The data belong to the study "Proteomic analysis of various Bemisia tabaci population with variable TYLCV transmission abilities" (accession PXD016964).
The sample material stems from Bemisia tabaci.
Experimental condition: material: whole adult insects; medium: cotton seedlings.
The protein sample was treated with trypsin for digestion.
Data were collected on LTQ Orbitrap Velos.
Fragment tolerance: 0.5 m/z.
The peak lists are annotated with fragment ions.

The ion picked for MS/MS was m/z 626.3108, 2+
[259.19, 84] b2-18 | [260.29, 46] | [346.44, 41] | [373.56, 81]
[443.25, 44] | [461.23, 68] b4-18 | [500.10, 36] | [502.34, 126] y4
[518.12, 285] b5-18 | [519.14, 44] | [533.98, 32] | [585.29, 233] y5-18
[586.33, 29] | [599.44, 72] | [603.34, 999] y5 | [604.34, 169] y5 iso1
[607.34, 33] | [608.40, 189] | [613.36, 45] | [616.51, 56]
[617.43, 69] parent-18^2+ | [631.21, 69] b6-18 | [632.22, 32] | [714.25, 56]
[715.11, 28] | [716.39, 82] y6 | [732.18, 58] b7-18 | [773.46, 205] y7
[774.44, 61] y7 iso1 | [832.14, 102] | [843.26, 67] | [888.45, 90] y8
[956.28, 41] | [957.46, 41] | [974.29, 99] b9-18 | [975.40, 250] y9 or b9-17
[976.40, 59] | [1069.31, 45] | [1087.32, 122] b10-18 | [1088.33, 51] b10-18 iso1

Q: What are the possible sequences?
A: EM[Oxidation]SDGITELIK
Estimated probability: 0.99
Other contenders: none

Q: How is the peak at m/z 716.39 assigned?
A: The peak at m/z 716.39 is assigned to y6, which represents the last 6 residues (ITELIK), charge 1+.

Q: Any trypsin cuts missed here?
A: No.